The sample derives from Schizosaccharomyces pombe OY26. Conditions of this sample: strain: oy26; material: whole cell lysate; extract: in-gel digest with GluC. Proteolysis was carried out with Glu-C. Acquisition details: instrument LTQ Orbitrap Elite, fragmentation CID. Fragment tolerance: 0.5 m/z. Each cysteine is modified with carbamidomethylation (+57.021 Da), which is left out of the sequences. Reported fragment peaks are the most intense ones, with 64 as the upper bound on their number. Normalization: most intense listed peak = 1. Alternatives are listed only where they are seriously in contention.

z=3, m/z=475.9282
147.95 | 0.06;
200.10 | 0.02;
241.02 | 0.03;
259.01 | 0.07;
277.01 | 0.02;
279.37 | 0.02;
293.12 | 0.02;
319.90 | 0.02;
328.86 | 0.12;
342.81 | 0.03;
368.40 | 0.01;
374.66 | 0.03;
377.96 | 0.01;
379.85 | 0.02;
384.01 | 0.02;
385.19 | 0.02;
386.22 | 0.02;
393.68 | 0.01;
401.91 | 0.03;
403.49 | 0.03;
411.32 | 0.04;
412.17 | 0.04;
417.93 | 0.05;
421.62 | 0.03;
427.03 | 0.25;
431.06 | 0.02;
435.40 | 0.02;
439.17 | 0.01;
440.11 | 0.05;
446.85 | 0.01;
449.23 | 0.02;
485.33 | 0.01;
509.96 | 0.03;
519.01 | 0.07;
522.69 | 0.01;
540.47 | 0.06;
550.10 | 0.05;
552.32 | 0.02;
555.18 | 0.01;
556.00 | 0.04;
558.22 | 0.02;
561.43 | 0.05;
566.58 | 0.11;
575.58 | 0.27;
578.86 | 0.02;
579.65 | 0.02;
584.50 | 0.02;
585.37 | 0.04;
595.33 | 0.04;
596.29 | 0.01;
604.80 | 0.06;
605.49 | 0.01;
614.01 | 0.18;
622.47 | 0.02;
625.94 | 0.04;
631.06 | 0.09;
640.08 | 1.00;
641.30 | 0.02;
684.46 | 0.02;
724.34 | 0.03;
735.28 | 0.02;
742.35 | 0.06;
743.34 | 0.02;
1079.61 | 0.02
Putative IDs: {"AKGKSIVGAHSLEE": "high"}
Modifications: none; Molecular formula: C61H104N18O21; Share of listed intensity explained: 63%; Bond coverage: 5 of 13; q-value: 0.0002; Source protein: 6-phosphogluconate dehydrogenase, decarboxylating (SPBC660.16, P78812)
Ion assignments:
b13^2: 640.08
b12^2: 575.58
b13^3: 427.03
y12^2: 614.01
b12-H2O^2: 566.58
b13-H2O^2: 631.06
y2-H2O: 259.01
b11^2: 519.01
y7: 742.35
y1: 147.95
y12-H2O^2: 604.80
b7^2: 342.81
y2: 277.01
b2: 200.10
y7 13C: 743.34